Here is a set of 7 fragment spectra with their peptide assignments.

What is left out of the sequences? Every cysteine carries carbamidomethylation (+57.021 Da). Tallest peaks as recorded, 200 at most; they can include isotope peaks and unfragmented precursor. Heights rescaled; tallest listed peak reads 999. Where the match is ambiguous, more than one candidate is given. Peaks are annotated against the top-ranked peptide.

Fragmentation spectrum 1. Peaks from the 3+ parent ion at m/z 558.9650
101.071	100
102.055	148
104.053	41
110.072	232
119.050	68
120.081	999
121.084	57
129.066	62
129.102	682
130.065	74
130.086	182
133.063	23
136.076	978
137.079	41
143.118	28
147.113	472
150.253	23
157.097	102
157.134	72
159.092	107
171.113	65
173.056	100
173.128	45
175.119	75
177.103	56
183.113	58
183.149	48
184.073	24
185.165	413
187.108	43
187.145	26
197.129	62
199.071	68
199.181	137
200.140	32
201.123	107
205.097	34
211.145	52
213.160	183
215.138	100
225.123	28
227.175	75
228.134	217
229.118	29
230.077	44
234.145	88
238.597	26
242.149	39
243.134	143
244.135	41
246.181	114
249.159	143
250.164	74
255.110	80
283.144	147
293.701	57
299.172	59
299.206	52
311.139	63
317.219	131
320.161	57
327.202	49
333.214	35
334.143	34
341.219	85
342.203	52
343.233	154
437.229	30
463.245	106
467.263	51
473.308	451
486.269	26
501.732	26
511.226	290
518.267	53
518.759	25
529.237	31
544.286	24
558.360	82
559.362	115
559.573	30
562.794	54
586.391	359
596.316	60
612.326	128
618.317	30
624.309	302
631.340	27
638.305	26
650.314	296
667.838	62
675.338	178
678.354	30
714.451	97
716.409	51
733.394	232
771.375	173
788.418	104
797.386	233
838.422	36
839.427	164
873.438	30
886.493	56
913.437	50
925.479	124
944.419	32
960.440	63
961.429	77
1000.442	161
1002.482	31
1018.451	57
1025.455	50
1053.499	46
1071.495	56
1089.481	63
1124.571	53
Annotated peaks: 147.113 -> y1, 246.181 -> y2, 317.219 -> y3, 473.308 -> y5, 586.391 -> y6, 293.701 -> y6^2+, 714.451 -> y8, 886.493 -> y10, 716.409 -> y14^2+, 529.237 -> b4, 961.429 -> b8, 1018.451 -> b9, 1089.481 -> b10, 129.102 -> y1-H2O, 130.086 -> y1-NH3, 299.206 -> y3-H2O, 511.226 -> b4-H2O, 624.309 -> b5-H2O, 771.375 -> b6-H2O, 944.419 -> b8-NH3, 1000.442 -> b9-H2O, 1071.495 -> b10-H2O, 102.055 -> a1, 228.134 -> internal GVA, 230.077 -> internal GDG, 242.149 -> internal GAL, 299.172 -> internal GALG, 327.202 -> internal GVAV, 341.219 -> internal ALGV, 120.081 -> immonium F, 121.084 -> immonium F M+1
Peptide call: ENERLFGDGALGVAVK
P(correct): 99%

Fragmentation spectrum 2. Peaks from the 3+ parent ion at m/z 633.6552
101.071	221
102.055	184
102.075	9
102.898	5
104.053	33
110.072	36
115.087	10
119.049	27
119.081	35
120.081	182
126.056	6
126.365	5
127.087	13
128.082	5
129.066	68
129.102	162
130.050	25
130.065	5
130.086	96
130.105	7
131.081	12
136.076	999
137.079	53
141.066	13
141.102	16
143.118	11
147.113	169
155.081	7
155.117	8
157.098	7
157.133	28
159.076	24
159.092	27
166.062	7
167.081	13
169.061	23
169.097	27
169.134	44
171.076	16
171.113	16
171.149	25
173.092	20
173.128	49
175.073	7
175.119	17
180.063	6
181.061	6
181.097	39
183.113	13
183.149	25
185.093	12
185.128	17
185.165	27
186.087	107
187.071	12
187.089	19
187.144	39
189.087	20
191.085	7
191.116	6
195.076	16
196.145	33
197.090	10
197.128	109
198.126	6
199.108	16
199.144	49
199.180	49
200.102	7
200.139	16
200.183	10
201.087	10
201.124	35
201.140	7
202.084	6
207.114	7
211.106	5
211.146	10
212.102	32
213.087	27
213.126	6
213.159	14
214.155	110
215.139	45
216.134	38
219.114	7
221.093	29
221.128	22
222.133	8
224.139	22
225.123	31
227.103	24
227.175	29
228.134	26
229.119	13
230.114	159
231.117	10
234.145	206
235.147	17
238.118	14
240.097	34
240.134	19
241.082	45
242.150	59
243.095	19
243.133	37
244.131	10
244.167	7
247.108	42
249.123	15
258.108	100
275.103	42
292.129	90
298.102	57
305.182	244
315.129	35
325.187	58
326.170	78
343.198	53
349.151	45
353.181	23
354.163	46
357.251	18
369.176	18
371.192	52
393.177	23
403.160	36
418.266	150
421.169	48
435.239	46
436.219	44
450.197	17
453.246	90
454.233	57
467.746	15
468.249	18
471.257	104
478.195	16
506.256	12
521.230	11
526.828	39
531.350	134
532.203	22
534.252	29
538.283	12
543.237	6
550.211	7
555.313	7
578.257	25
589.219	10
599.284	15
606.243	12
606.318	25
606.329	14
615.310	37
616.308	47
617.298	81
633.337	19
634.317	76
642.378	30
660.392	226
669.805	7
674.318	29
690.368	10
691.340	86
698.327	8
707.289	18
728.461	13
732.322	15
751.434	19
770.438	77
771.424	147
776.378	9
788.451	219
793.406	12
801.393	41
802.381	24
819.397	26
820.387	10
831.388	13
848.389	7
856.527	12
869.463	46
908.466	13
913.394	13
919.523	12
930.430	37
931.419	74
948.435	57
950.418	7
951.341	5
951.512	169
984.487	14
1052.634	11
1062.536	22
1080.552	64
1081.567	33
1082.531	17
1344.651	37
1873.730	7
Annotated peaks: 147.113 -> y1, 234.145 -> y2, 305.182 -> y3, 418.266 -> y4, 531.350 -> y5, 660.392 -> y6, 788.451 -> y7, 951.512 -> y8, 1080.552 -> y9, 242.150 -> b2, 343.198 -> b3, 471.257 -> b4, 691.340 -> b6, 819.397 -> b7, 948.435 -> b8, 129.102 -> y1-H2O, 130.086 -> y1-NH3, 216.134 -> y2-H2O, 201.124 -> y4-NH3^2+, 642.378 -> y6-H2O, 770.438 -> y7-H2O, 771.424 -> y7-NH3, 467.746 -> y8-NH3^2+, 1062.536 -> y9-H2O, 224.139 -> b2-H2O, 225.123 -> b2-NH3, 325.187 -> b3-H2O, 326.170 -> b3-NH3, 453.246 -> b4-H2O, 454.233 -> b4-NH3, 616.308 -> b5-H2O, 617.298 -> b5-NH3, 674.318 -> b6-NH3, 801.393 -> b7-H2O, 930.430 -> b8-H2O, 931.419 -> b8-NH3, 101.071 -> a1, 214.155 -> a2, 131.081 -> internal AS-CO, 141.066 -> internal AS-H2O, 157.133 -> internal LA-CO, 159.076 -> internal AS, 185.128 -> internal LA, 186.087 -> internal GQ, 187.144 -> internal IT-CO, 197.128 -> internal IT-H2O, 199.180 -> internal LL-CO, 212.102 -> internal TQ-H2O, 215.139 -> internal IT, 221.093 -> internal YG, 227.175 -> internal LL, 230.114 -> internal TQ, 240.097 -> internal QE-H2O, 243.133 -> internal EL, 258.108 -> internal QE, 292.129 -> internal QY, 315.129 -> internal GQE, 349.151 -> internal QYG, 353.181 -> internal QEL-H2O, 371.192 -> internal QEL, 393.177 -> internal TQY, 403.160 -> internal QEY-H2O, 421.169 -> internal QEY, 450.197 -> internal TQYG, 478.195 -> internal YGQE, 534.252 -> internal YQEL, 550.211 -> internal EYQE, 102.055 -> immonium E, 136.076 -> immonium Y, 102.075 -> a1 M+1, 137.079 -> immonium Y M+1, 187.089 -> internal GQ M+1, 200.183 -> internal LL-CO M+1, 231.117 -> internal TQ M+1, 235.147 -> y2 M+1
Peptide call: QITQYGQEYQELLASK
P(correct): 99%

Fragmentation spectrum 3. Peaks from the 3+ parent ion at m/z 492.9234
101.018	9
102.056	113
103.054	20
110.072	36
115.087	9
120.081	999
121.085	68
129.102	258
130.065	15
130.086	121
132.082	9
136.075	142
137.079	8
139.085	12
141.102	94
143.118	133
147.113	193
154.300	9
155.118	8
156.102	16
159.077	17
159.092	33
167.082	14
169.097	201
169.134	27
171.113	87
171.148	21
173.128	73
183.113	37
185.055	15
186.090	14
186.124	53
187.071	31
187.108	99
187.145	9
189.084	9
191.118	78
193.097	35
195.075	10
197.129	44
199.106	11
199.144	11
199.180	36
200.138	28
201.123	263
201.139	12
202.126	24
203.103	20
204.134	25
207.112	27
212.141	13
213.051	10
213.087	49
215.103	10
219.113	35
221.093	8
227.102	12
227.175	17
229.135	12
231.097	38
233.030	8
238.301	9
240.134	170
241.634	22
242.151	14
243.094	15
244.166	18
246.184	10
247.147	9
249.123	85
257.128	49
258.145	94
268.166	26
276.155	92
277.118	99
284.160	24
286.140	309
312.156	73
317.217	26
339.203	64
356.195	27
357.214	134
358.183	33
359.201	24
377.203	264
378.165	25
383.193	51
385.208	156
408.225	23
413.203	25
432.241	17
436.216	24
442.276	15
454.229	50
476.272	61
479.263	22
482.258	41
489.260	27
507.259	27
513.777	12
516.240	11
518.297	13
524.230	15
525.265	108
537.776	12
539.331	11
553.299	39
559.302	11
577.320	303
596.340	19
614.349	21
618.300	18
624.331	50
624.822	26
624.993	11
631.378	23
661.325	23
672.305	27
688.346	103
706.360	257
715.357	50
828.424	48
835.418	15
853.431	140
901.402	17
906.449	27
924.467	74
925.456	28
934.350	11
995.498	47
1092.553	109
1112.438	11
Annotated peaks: 147.113 -> y1, 276.155 -> y2, 377.203 -> y3, 476.272 -> y4, 577.320 -> y5, 706.360 -> y6, 853.431 -> y7, 924.467 -> y8, 995.498 -> y9, 1092.553 -> y10, 171.113 -> b2, 286.140 -> b3, 385.208 -> b4, 482.258 -> b5, 553.299 -> b6, 624.331 -> b7, 129.102 -> y1-H2O, 130.086 -> y1-NH3, 559.302 -> y5-H2O, 688.346 -> y6-H2O, 835.418 -> y7-H2O, 906.449 -> y8-H2O, 454.229 -> y8-NH3^2+, 537.776 -> y10-H2O^2+, 143.118 -> a2, 258.145 -> a3, 357.214 -> a4, 596.340 -> a7, 141.102 -> internal PA-CO, 159.077 -> internal AD-CO, 169.097 -> internal PA, 169.134 -> internal VP-CO, 173.128 -> internal TV-CO, 183.113 -> internal TV-H2O, 187.071 -> internal AD, 187.108 -> internal DV-CO, 191.118 -> internal AF-CO, 197.129 -> internal VP, 201.123 -> internal TV, 203.103 -> internal ET-CO, 213.087 -> internal ET-H2O, 215.103 -> internal DV, 219.113 -> internal AF, 231.097 -> internal ET, 240.134 -> internal PAA, 249.123 -> internal FE-CO, 268.166 -> internal VPA, 277.118 -> internal FE, 312.156 -> internal DVP, 339.203 -> internal VPAA, 378.165 -> internal FET, 383.193 -> internal ADVP, 102.056 -> immonium E, 120.081 -> immonium F, 121.085 -> immonium F M+1, 202.126 -> internal TV M+1
Peptide call: VADVPAAFETVTEK
P(correct): 99%

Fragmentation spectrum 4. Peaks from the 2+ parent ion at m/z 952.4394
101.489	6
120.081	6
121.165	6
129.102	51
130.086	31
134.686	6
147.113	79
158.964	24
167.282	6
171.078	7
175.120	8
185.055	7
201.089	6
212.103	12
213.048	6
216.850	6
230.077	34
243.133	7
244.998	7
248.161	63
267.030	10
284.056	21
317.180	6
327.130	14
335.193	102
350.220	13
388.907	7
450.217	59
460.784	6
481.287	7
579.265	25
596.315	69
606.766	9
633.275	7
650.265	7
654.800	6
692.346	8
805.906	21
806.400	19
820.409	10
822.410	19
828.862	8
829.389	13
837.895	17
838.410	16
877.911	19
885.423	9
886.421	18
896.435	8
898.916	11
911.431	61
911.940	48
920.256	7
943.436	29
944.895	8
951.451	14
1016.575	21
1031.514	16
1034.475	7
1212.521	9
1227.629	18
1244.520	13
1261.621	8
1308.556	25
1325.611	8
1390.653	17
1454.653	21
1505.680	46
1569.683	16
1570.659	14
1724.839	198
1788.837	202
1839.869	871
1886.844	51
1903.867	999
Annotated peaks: 147.113 -> y1, 248.161 -> y2, 335.193 -> y3, 450.217 -> y4, 579.265 -> y5, 692.346 -> y6, 1308.556 -> y11, 837.895 -> y14^2+, 1788.837 -> y15, 230.077 -> b2, 327.130 -> b3, 596.315 -> b5, 822.410 -> b7, 1212.521 -> b10, 606.766 -> b10^2+, 1325.611 -> b11, 1454.653 -> b12, 1569.683 -> b13, 828.862 -> b14^2+, 129.102 -> y1-H2O, 130.086 -> y1-NH3, 317.180 -> y3-H2O, 805.906 -> y14-CH4SO^2+, 829.389 -> y14-NH3^2+, 1724.839 -> y15-CH4SO, 886.421 -> y15-NH3^2+, 213.048 -> b2-NH3, 1261.621 -> b11-CH4SO, 654.800 -> b11-NH3^2+, 1390.653 -> b12-CH4SO, 1505.680 -> b13-CH4SO, 943.436 -> p-H2O^2+, 1903.867 -> p, 481.287 -> internal NPLR
Peptide call: DNPLRPEEM[Oxidation]NLEDSTK
P(correct): 99%

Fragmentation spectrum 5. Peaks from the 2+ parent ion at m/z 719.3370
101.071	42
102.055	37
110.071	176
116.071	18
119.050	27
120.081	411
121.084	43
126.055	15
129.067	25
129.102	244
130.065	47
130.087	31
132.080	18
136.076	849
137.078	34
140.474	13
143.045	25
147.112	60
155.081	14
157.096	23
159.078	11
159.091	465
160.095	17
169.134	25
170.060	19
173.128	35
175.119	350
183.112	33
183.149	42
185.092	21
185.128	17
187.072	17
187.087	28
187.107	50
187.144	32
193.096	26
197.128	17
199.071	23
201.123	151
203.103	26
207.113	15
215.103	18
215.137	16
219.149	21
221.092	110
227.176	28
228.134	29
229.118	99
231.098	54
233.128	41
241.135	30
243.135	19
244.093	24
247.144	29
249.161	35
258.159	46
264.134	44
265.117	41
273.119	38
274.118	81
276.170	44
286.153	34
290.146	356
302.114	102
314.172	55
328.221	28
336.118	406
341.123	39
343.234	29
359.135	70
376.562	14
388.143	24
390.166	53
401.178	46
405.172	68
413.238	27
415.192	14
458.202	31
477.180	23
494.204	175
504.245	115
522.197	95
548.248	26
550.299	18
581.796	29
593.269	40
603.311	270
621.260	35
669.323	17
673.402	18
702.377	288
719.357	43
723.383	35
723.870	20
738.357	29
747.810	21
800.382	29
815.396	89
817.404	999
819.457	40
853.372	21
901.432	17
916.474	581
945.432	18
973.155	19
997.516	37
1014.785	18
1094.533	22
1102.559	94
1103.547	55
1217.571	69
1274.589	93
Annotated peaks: 175.119 -> y1, 290.146 -> y2, 405.172 -> y3, 504.245 -> y4, 603.311 -> y5, 702.377 -> y6, 817.404 -> y7, 916.474 -> y8, 1102.559 -> y9, 1217.571 -> y10, 1274.589 -> y11, 221.092 -> b2, 336.118 -> b3, 522.197 -> b4, 621.260 -> b5, 273.119 -> y2-NH3, 388.143 -> y3-NH3, 800.382 -> y7-NH3, 193.096 -> a2, 494.204 -> a4, 593.269 -> a5, 187.107 -> internal VD-CO, 215.103 -> internal VD, 258.159 -> internal WV-CO, 274.118 -> internal DW-CO, 286.153 -> internal WV, 302.114 -> internal DW, 314.172 -> internal VDV, 359.135 -> internal GDW, 401.178 -> internal DWV, 413.238 -> internal VDVV, 458.202 -> internal GDWV, 136.076 -> immonium Y, 159.091 -> immonium W, 137.078 -> immonium Y M+1, 160.095 -> immonium W M+1
Peptide call: YGDWVDVVVDDR
P(correct): 99%

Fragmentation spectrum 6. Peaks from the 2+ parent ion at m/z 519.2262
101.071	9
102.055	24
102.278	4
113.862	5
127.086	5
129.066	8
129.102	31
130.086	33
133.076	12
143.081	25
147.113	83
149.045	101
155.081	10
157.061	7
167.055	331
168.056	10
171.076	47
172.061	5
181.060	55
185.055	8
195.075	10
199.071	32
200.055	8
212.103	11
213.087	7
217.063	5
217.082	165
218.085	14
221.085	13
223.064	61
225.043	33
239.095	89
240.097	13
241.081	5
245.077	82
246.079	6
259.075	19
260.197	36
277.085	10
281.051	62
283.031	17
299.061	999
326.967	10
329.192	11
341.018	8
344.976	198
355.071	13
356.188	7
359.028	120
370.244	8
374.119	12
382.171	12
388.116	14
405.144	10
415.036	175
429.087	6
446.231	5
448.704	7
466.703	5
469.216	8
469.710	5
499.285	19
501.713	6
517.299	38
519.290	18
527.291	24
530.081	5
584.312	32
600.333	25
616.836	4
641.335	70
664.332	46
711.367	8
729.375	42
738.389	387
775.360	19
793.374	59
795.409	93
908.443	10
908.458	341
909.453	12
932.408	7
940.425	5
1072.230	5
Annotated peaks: 147.113 -> y1, 260.197 -> y2, 517.299 -> y4, 664.332 -> y5, 793.374 -> y6, 245.077 -> b2, 374.119 -> b3, 129.102 -> y1-H2O, 130.086 -> y1-NH3, 370.244 -> y3-H2O, 499.285 -> y4-H2O, 600.333 -> y5-CH4SO, 729.375 -> y6-CH4SO, 775.360 -> y6-H2O, 217.082 -> a2, 101.071 -> immonium Q, 102.055 -> immonium E, 218.085 -> a2 M+1, 246.079 -> b2 M+1
Peptide call: DEEM[Oxidation]EQIK
P(correct): 90%

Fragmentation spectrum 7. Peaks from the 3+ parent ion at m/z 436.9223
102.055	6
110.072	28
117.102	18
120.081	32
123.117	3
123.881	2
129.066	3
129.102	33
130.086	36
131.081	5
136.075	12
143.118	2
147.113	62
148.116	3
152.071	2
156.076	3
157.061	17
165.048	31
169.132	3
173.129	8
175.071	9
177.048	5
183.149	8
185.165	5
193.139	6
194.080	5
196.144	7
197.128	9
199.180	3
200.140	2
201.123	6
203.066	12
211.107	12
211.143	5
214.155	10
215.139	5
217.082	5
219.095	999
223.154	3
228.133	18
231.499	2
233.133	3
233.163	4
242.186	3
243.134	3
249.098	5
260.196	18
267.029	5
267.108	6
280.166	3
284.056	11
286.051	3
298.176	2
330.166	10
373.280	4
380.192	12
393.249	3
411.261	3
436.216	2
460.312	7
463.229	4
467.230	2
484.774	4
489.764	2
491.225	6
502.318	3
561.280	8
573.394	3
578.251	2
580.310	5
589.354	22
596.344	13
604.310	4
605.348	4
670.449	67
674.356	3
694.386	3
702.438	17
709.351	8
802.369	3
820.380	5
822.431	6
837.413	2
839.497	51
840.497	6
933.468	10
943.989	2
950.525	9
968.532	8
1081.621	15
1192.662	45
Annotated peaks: 147.113 -> y1, 260.196 -> y2, 373.280 -> y3, 502.318 -> y4, 589.354 -> y5, 702.438 -> y6, 839.497 -> y7, 968.532 -> y8, 484.774 -> y8^2+, 1081.621 -> y9, 605.348 -> y10^2+, 228.133 -> b2, 129.102 -> y1-H2O, 130.086 -> y1-NH3, 242.186 -> y2-H2O, 950.525 -> y8-H2O, 1192.662 -> y10-NH3, 596.344 -> y10-H2O^2+, 211.107 -> b2-NH3, 200.140 -> a2, 330.166 -> internal ISE, 380.192 -> internal IEH, 102.055 -> immonium E, 110.072 -> immonium H, 148.116 -> y1 M+1, 840.497 -> y7 M+1
Peptide call: VQIEHISELIK
P(correct): 99%

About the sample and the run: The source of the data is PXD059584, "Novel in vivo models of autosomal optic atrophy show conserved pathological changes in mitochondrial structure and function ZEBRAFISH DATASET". Sample origin: Danio rerio. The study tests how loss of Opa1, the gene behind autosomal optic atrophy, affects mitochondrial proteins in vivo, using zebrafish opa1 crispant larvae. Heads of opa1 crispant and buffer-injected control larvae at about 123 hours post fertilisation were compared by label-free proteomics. The protein sample was treated with trypsin for digestion. Tandem mass spectra were obtained on Q Exactive. Processing: isotope clusters collapsed and converted to charge 1; other peaks left as measured.